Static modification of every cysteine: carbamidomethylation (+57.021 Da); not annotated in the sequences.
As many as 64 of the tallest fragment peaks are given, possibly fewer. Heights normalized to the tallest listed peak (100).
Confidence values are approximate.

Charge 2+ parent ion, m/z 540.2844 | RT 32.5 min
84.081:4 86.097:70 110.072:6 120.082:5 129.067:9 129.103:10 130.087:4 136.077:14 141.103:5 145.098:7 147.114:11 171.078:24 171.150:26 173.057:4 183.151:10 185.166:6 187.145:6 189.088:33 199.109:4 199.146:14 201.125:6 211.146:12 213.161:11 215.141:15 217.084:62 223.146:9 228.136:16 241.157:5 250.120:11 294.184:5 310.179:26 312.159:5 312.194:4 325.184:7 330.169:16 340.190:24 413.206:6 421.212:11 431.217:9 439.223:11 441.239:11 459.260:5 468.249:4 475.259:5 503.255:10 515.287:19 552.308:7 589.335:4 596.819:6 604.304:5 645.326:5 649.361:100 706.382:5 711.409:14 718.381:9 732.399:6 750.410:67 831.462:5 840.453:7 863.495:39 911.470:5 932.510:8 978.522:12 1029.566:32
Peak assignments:
84.081: imm(K-NH3)
86.097: imm(L/I)
129.103: y1-H2O
130.087: y1-NH3
136.077: imm(Y)
147.114: y1
183.151: internal PL-CO
187.145: internal IT-CO
189.088: a2
199.109: internal TP
211.146: internal PL
215.141: internal IT
217.084: b2
294.184: internal ITP-H2O
310.179: y2
312.159: b3-H2O
312.194: internal ITP
325.184: y5 2+
330.169: b3
340.190: internal PLE
413.206: b4-H2O
421.212: y3-H2O
431.217: b4
439.223: y3
441.239: internal TPLE
503.255: internal PLEY
552.308: y4
649.361: y5
732.399: y6-H2O
750.410: y6
863.495: y7
978.522: y8
Best hit: TDITPLEYK, confident
Calculated monoisotopic mass: 1078.5546 Da | Cleavages seen: 8 of 8 | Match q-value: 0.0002 | Stretches of unproven order: none

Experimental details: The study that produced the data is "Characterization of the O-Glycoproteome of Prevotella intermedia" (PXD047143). The sample was sourced from Prevotella intermedia ATCC 25611 = DSM 20706. Experimental condition: strain: ATCC 25611. Digestion: trypsin. How were the spectra acquired? On Orbitrap Fusion Lumos, using HCD.